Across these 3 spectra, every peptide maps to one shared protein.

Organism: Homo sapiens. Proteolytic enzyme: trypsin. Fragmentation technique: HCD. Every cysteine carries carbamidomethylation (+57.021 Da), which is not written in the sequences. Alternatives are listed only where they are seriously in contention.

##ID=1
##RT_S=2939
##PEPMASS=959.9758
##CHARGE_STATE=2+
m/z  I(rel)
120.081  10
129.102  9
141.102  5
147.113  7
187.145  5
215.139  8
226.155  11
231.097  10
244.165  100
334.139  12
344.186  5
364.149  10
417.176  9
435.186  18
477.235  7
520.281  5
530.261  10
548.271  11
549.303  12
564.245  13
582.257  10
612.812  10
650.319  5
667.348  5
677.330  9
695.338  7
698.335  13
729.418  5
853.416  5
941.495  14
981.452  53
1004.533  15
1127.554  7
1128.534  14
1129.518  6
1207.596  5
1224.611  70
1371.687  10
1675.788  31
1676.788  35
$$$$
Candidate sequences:
1. ITFDAFPGEPDKELN(+0.98)PK, confident, 99%
Fragment matches: imm. F = 120.081, y1-H2O = 129.102, y1 = 147.113, a2 = 187.145, b2 = 215.139, y2-H2O = 226.155, y2 = 244.165, int FDA = 334.139, int TFD = 364.149, int TFDA = 435.186, b4 = 477.235, b5-H2O = 530.261, b5 = 548.271, y11(2+) = 612.812, a6 = 667.348, b6-H2O = 677.330, b6 = 695.338, int PDKELN(+0.98) = 698.335, y6 = 729.418, y8 = 941.495, y10 = 1127.554, y11-NH3 = 1207.596, y11 = 1224.611, y12 = 1371.687, b15 = 1675.788, b15 isotope = 1676.788

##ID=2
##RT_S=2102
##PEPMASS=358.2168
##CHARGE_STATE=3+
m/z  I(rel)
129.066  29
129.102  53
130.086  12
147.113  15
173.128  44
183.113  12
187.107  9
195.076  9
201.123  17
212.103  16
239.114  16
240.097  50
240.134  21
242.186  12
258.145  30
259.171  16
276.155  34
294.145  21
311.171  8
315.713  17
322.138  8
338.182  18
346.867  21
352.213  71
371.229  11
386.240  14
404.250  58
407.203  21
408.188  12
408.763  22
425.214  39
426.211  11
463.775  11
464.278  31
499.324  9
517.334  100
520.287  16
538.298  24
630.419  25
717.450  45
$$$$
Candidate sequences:
1. QQVSLLKEK, confident, 99%
Fragment matches: y1-H2O = 129.102, y1-NH3 = 130.086, y1 = 147.113, int SL-CO = 173.128, int SL-H2O = 183.113, int VS = 187.107, int SL = 201.123, b2-H2O = 239.114, b2-NH3 = 240.097, int LK = 242.186, y2-H2O = 258.145, y4(2+) = 259.171, y2 = 276.155, y5(2+) = 315.713, b3-H2O = 338.182, precursor-H2O(3+) = 352.213, int LKE = 371.229, y3-H2O = 386.240, y3 = 404.250, y7(2+) = 408.763, b4-H2O = 425.214, y8-NH3(2+) = 464.278, y4-H2O = 499.324, y4 = 517.334, b5-H2O = 538.298, y5 = 630.419, y6 = 717.450

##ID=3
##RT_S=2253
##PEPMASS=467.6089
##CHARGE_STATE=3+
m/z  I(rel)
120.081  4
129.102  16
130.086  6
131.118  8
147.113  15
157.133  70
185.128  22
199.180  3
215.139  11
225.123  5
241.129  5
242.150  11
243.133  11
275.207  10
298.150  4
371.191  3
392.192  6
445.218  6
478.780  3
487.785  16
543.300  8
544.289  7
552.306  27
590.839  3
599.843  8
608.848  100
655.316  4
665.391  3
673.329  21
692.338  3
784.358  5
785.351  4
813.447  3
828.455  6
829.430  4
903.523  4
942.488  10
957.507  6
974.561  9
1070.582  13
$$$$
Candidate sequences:
1. AILQ(+0.98)ATLREEKK, confident, 99%
Fragment matches: y1-H2O = 129.102, y1-NH3 = 130.086, y1 = 147.113, a2 = 157.133, b2 = 185.128, int TL = 215.139, int LQ(+0.98) = 243.133, y2 = 275.207, y8-H2O(2+) = 478.780, y8(2+) = 487.785, y9-H2O(2+) = 543.300, y9(2+) = 552.306, y10-H2O(2+) = 599.843, y10(2+) = 608.848, y11(2+) = 665.391, y7 = 903.523, y8 = 974.561

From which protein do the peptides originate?
Aminoacyl tRNA synthase complex-interacting multifunctional protein 1 (AIMP1, Q12904).

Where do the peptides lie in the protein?
QQVSLLKEK (27-35), AILQATLREEKK (36-47), ITFDAFPGEPDKELNPK (251-267).

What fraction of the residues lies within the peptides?
Covered: 38 of 312 residues = 12%.